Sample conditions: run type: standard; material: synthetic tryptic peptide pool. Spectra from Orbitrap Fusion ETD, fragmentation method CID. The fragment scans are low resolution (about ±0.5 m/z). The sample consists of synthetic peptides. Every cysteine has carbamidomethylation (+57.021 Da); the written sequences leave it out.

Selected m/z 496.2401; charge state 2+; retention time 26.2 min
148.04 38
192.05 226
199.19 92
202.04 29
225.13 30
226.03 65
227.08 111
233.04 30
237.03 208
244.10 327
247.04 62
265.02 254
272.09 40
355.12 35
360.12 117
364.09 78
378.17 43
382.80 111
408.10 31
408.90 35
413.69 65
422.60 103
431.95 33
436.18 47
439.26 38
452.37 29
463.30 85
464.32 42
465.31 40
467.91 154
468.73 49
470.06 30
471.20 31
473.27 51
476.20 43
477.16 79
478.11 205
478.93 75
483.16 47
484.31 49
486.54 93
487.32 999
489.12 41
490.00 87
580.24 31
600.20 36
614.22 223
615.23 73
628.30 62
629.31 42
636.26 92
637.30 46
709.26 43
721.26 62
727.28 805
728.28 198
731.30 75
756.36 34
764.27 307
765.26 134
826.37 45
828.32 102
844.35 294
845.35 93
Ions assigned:
y1	148.04
a2	237.03
b2-H2O	247.04
b2	265.02
b3-H2O	360.12
y3	364.09
b3	378.17
b7^2+	422.60
b4-H2O	473.27
y4-H2O	483.16
p-H2O^2+	487.32
y5	614.22
y5 M+1	615.23
b5	628.30
y6-H2O	709.26
y6	727.28
y6 M+1	728.28
b7-H2O	826.37
y7	828.32
b7	844.35
b7 M+1	845.35
Putative IDs:
1. YTLIHSEE: 0.98
Mods: none
Elemental formula: C44H66N10O16
Theoretical neutral mass: 990.4658 Da
Backbone bonds with an ion: 5 of 7
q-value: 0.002
Measured neutral mass: 990.466 Da
Termini: one end was not made by the enzyme
Residues the ladder does not order: I4-H5, S6-E7